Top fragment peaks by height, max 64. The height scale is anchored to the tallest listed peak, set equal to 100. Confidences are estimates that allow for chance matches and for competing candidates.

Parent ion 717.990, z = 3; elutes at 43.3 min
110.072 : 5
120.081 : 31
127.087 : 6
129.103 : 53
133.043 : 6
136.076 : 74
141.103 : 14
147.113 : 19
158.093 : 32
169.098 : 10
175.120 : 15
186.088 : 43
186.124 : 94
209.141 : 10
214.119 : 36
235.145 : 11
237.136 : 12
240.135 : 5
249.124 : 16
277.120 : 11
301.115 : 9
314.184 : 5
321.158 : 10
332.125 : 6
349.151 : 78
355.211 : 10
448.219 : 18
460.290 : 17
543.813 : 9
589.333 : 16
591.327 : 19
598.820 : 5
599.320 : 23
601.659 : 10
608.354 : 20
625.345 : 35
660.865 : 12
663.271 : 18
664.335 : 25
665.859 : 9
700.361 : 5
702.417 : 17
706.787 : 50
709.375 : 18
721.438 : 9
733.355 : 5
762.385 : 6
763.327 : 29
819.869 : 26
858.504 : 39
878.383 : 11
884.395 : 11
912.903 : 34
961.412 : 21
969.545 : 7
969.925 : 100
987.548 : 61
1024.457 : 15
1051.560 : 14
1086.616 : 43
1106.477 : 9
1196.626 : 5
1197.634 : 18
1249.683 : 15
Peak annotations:
133.043 → Imm-C(cam)
158.093 → y1-NH3
175.120 → y1
186.124 → a2
214.119 → b2
301.115 → internal NGE
663.271 → y12^2+
706.787 → y13^2+
762.385 → y7
763.327 → y14^2+
819.869 → y15^2+
884.395 → y16^2+
912.903 → y17^2+
961.412 → y18-NH3^2+
969.925 → y18^2+
Leading candidate: NVNGELLSGAC(+57.02)C(+57.02)DGDGRTTR 0.90
Elemental formula: C82H138N30O34S2
Theoretical neutral mass: 2150.9433 Da
Cleavages seen: 9 of 19
Taxon: Homo sapiens
Measured neutral mass: 2150.948 Da
Order not fixed by the main ion series: N1-V2, G9-D13, G14-T19

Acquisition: In terms of species, the sample is from Homo sapiens. Experimental condition: strain: K562; material: nuclear fraction; extract: total protein; method: nanoLC-MS/MS Q Exactive Plus, data-dependent. The digesting enzyme was trypsin. The peptide ions were fragmented by HCD.